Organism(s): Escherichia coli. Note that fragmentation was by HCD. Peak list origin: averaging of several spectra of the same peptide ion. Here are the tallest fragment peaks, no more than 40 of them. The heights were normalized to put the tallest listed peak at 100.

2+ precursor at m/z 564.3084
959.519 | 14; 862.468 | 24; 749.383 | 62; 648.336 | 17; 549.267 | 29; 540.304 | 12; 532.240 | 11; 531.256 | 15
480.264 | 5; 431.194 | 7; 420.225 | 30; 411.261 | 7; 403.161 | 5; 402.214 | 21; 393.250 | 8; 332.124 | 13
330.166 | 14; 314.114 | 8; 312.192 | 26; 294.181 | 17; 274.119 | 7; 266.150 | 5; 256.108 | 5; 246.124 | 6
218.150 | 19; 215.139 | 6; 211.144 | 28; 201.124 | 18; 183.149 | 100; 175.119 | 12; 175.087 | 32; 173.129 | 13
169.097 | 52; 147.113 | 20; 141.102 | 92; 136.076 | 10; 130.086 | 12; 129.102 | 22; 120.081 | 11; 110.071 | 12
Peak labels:
  147.113 y1 +K
  218.150 y2 +A
  420.225 y3 +W(ox)
  549.267 y4 +E
  648.336 y5 +V
  749.383 y6 +T
  862.468 y7 +I
  959.519 y8 +P
  169.097 b2 +PA
  266.150 b3 +P
  129.102 y1-H2O
  130.086 y1-NH3
  201.124 y2-NH3
  402.214 y3-H2O
  531.256 y4-H2O
  532.240 y4-NH3
  141.102 a2
  183.149 internal-PI-CO
  211.144 internal-PI
  215.139 internal-IT
  246.124 internal-W(ox)A-CO
  274.119 internal-W(ox)A
  294.181 internal-PIT-H2O
  312.192 internal-PIT
  314.114 internal-EW(ox)-H2O
  330.166 internal-TVE
  332.124 internal-EW(ox)
  403.161 internal-EW(ox)A
  411.261 internal-PITV
  431.194 internal-VEW(ox)
  540.304 internal-PITVE
Possible identities: {"PAPITVEW(ox)AK": "99%"}
Elemental formula: C53H82N12O15 | Calculated mass: 1126.6023 Da | Share of listed intensity explained: 87% | Source protein: 5-methyltetrahydropteroyltriglutamate--homocysteine methyltransferase (metE, P25665) | Species: Escherichia coli | Residues the ladder does not order: P1-A2